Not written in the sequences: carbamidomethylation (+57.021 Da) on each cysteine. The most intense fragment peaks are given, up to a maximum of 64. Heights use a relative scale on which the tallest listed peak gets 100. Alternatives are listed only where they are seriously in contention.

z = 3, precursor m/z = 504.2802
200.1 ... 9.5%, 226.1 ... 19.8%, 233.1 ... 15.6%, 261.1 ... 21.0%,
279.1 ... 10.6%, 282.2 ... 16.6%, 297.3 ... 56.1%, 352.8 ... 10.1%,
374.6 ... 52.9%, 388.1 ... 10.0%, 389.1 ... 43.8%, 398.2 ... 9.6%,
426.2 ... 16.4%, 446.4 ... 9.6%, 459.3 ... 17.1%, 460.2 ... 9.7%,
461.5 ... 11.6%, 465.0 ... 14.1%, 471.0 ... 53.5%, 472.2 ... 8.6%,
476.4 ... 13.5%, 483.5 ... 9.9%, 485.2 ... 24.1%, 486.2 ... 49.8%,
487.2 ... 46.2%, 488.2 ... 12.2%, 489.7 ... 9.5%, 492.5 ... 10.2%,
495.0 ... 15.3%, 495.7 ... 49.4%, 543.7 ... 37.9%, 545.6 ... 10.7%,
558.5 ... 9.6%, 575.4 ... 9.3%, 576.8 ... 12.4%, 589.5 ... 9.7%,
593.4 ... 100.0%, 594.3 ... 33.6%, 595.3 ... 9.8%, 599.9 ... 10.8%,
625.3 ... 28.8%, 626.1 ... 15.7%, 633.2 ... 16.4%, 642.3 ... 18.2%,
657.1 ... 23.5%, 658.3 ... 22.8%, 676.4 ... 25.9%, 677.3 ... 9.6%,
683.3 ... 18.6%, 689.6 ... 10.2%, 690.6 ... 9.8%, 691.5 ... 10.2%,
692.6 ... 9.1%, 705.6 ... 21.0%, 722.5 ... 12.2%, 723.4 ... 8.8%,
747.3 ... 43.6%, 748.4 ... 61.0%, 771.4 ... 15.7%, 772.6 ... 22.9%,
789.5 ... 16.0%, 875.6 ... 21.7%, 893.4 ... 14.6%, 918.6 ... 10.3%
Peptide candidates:
* TPNIYSLEPHLVK [99%]
PTMs: none; Chemical formula: C70H111N17O20; Calculated monoisotopic mass: 1509.8191 Da; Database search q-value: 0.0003; From protein: Simple sugar transport system substrate-binding protein (HNR31_001034, A0A7V9Z579); Protein positions: 323-335; Measured neutral mass: 1509.819 Da; Stretches of unproven order: P9-H10, L11-K13
Identified fragments:
297.3,y5²⁺
426.2,b4
471.0,y12³⁺
543.7,y9²⁺
576.8,b10²⁺
589.5,b5
593.4,y5
594.3,y5 M+1
599.9,y10²⁺
657.1,y11²⁺
676.4,b6
677.3,b6 M+1
705.6,y12²⁺
722.5,y6
789.5,b7
918.6,b8

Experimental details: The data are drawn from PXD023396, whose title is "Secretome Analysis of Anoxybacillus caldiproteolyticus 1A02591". Derived from Thermaerobacillus caldiproteolyticus. Proteins were proteolysed with trypsin. Acquisition details: instrument LTQ Orbitrap Elite, fragmentation CID. Expect fragment mass errors of up to 0.5 m/z.